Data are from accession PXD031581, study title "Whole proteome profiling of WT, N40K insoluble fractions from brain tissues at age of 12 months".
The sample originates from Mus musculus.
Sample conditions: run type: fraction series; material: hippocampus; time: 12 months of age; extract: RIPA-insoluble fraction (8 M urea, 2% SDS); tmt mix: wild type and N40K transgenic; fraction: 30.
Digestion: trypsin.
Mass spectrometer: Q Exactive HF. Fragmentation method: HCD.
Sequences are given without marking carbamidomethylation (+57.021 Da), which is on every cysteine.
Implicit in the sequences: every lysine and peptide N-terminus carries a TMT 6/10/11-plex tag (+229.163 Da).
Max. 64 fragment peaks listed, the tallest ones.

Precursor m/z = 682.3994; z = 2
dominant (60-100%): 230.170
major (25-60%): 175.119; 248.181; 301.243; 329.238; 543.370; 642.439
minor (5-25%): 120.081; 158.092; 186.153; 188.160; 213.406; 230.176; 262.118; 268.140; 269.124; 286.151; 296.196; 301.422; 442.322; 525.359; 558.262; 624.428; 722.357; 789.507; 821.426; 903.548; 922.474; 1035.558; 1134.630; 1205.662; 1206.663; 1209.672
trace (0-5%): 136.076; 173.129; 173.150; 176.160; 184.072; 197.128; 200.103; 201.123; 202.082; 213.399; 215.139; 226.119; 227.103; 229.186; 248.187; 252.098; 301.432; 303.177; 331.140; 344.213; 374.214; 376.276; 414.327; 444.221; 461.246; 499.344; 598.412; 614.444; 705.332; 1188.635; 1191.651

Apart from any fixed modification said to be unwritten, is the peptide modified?
No, there is none to report.

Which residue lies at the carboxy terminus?
Arginine, R.

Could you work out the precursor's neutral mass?
Take the m/z, subtract 1.00728, multiply what remains by 2, and you get 1362.784 Da.

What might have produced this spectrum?
VITVFNSAQR
Certainty: almost certain

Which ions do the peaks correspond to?
230.17 tag ion; 329.24 b1; 175.12 y1; 301.24 a1; 543.37 b3; 642.44 b4; 120.08 F immonium; 442.32 b2; 1035.56 y9; 922.47 y8; 286.15 y2-NH3; 158.09 y1-NH3; 624.43 b4-H2O; 722.36 y6; 262.12 FN internal; 789.51 b5; 525.36 b3-H2O; 903.55 b6; 821.43 y7; 558.26 y5-NH3; 374.21 y3; 303.18 y2; 414.33 a2; 202.08 NS internal; 200.10 AQ internal; 705.33 y6-NH3; 215.14 IT internal; 614.44 a4; 461.25 y4; 197.13 IT-H2O internal; 201.12 TV internal; 173.13 TV-CO internal; 444.22 y4-NH3; 184.07 NS-H2O internal